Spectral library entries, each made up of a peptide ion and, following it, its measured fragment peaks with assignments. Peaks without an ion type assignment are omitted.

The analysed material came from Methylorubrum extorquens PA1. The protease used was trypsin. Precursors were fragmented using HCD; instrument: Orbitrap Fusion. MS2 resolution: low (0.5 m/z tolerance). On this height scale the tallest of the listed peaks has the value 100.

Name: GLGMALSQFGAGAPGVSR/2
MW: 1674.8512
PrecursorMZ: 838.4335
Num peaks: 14
157.12 16 y1-18
171.04 19 b2
228.09 27 b3
402.20 19 a5
430.26 24 b5
498.31 24 y5-17
515.33 100 y5
643.43 55 y7
644.50 30 y7 M+1
771.43 81 y9
918.56 31 y10
1046.70 15 y11
1133.60 55 y12
1246.60 16 y13
Estimated confidence: 99%

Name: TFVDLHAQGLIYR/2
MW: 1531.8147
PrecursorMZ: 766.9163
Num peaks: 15
221.12 50 a2
249.04 60 b2
320.27 20 a3 or y2-18
463.16 53 b4
535.95 23 y9^2
642.93 100 y11^2
713.32 20 b6
716.35 21 y12^2
749.44 46 y6
750.50 22 y6 M+1
757.80 34 precursor-18^2
784.39 37 b7
820.51 90 y7
957.55 77 y8
1185.71 69 y10
Estimated confidence: 99%

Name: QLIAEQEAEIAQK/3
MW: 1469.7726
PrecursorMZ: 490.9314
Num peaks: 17
129.13 55 y1-18
147.19 32 y1
242.16 20 b2
275.13 18 y2
342.31 39 b6^2
346.20 45 y3
355.19 45 b3
408.30 36 b4-18
426.30 46 b4
459.25 100 y4
537.27 19 b5-18
555.26 24 b5
570.31 30 y5-18
588.44 63 y5
589.48 23 y5 M+1
659.38 63 y6
788.40 43 y7
Estimated confidence: 99%

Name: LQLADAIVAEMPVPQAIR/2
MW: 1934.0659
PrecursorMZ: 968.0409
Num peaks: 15
175.18 12 y1
242.07 53 b2
355.25 41 b3
469.49 12 y4-18
584.55 88 y5
585.38 28 y5 M+1
612.47 16 b6
725.34 27 b7
780.61 100 y7
911.77 30 y8 or y17^2
1040.65 32 y9
1111.66 59 y10
1112.69 48 y10 M+1
1210.70 38 y11
1394.92 14 y13
Estimated confidence: 99%

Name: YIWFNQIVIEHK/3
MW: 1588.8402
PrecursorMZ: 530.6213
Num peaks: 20
120.23 14 imm(F)
129.20 10 y1-18
136.16 84 imm(Y)
159.08 36 imm(W)
249.16 100 a2
266.20 10 y2-18
277.14 15 b2
284.20 32 y2
313.20 8 y5^2
413.13 14 y3
424.85 7 y7-18^2
491.17 12 y8^2
508.38 8 y4-18
526.39 16 y4
564.53 16 y9^2
625.45 29 y5
657.67 18 y10^2
738.64 6 y6
980.60 24 y8
1127.65 6 y9
Estimated confidence: 99%